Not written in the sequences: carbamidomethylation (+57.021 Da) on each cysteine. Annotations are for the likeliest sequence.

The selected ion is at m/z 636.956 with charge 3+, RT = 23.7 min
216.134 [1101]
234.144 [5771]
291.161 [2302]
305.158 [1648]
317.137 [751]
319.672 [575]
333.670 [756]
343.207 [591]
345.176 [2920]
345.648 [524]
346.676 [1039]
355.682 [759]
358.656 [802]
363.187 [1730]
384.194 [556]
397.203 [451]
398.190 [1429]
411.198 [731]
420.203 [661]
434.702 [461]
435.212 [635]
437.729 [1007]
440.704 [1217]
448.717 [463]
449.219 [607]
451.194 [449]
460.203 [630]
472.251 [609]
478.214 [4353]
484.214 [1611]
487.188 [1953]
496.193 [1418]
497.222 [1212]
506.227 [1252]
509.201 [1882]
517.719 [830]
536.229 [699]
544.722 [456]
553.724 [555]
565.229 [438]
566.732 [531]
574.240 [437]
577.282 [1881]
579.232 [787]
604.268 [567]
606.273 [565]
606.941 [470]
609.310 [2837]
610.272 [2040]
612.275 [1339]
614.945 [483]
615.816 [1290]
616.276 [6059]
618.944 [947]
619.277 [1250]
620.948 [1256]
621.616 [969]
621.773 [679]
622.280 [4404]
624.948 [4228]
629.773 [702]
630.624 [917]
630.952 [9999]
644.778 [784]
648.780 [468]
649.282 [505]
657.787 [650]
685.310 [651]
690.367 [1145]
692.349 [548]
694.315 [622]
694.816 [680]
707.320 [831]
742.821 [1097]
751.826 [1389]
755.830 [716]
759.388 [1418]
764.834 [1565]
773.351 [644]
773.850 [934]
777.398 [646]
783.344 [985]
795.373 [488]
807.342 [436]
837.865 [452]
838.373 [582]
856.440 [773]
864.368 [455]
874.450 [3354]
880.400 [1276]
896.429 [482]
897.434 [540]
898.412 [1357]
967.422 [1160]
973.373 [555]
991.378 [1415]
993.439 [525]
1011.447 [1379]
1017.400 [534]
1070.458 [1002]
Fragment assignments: 216.13 [y2-H2O] | 234.14 [y2] | 305.16 [b5++] | 343.21 [b3] | 345.18 [y3-H2O] | 346.68 [b6-H2O++] | 355.68 [b6++] | 363.19 [y3] | 411.20 [b7-H2O++] | 420.20 [b7++] | 437.73 [y8++] | 448.72 [b8++] | 460.20 [y4-H2O] | 472.25 [b4] | 478.21 [y4] | 509.20 [b9-H2O++] | 566.73 [b10++] | 577.28 [y5] | 609.31 [b5] | 630.95 [prec-H2O+++] | 657.79 [b12-H2O++] | 690.37 [y6] | 692.35 [b6-H2O] | 707.32 [b13-H2O++] | 759.39 [y7-H2O] | 764.83 [b14-H2O++] | 777.40 [y7] | 856.44 [y8-H2O] | 874.45 [y8] | 896.43 [b8] | 897.43 [b8 iso1] | 1017.40 [b9-H2O] | 1070.46 [y10]
Sequences that fit:
- SVREHTEGDPSLVDESK + an aluminium ion in place of three protons (+23.958 Da) (site open) (0.90)
Taxon: Chaetomium thermophilum | Observed mass: 1907.846 Da

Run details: The biological material was derived from Thermochaetoides thermophila. Recorded for this sample: material: purified mitochondrial complex I. Protease: trypsin. Recorded with HCD fragmentation (instrument: Orbitrap Fusion Lumos).